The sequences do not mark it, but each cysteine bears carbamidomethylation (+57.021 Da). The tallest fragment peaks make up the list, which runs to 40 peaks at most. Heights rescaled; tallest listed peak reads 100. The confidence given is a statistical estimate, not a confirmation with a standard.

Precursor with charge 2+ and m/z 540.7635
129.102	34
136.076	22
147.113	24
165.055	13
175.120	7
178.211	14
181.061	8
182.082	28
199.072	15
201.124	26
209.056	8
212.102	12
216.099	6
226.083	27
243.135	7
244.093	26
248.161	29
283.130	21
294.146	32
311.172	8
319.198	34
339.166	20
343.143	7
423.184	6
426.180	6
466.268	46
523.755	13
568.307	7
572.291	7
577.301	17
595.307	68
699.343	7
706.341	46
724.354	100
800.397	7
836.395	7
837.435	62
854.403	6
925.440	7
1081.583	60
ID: ENLEEFATK [confident]
Mods: none
Molecular formula: C47H73N11O18
Error: -1.0 ppm
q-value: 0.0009
Residues the ladder does not order: E1-N2
Fragment ions:
y(1) 147.11
y(2) 248.16
y(3) 319.20
y(4) 466.27
y(5) 595.31
y(6) 724.35
y(7) 837.44
b(2) 244.09
y(1)-H2O 129.10
y(5)-H2O 577.30
y(6)-H2O 706.34
b(2)-H2O 226.08
b(3)-H2O 339.17
a(2) 216.10
int LE 243.14

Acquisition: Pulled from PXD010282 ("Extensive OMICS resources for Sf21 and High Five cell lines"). Species listed for the study: Spodoptera frugiperda and Trichoplusia ni. Sample conditions: strain: High Five; material: cells; extract: tryptic peptides, high pH reversed-phase prefractionated; method: MaxQuant Andromeda peak list, HCD FTMS. enzyme=trypsin. Note that fragments of known charge are reported as if singly charged.